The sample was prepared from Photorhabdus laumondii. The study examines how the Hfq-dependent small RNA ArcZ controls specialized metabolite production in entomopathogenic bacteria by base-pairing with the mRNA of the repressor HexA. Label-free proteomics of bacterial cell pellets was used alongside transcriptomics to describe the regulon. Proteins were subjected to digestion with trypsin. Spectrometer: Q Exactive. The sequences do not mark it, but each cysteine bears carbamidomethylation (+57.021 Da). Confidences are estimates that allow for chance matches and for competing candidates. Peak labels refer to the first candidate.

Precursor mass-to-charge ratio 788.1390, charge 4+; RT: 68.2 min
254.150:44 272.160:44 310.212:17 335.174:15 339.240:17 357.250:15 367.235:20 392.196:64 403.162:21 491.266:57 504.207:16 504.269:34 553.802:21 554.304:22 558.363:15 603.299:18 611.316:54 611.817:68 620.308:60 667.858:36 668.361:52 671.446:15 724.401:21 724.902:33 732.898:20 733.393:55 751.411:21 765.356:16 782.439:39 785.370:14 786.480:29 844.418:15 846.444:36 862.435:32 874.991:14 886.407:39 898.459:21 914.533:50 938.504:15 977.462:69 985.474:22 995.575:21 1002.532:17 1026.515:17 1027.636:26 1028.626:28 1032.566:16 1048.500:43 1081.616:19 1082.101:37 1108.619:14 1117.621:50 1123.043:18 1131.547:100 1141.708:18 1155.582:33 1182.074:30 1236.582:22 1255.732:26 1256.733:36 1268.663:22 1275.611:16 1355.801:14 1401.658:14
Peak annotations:
335.174 → y3 +MGK
392.196 → y4 +G
491.266 → y5 +V
620.308 → y6 +E
733.393 → y7 +L
862.435 → y8 +E
977.462 → y9 +D
1048.500 → y10 +A
1236.582 → y12 +ST
1131.547 → y21++
1182.074 → y22++ +T
272.160 → b3 +LAS
844.418 → y8-H2O
1123.043 → y21-NH3++
254.150 → b3-H2O
367.235 → b4-H2O
403.162 → int TDW
504.207 → int TDWT
Best candidate: LASITDWTPENVHHAIQSTADELEVGMGK
Certainty: 90%
Modified residues: none | Calculated mass: 3148.5135 Da | Precursor mass error: +4.2 ppm | Bond coverage: 12 of 28 | From protein: Glutamate--tRNA ligase (gltX, Q7N6Y2) | Protein positions: 396-424 | Protein's organism: Photorhabdus laumondii | Neutral mass: 3148.527 Da | Residues whose order the peaks leave open: L1-S3, I4-W7, P9-Q17, S18-T19, M27-K29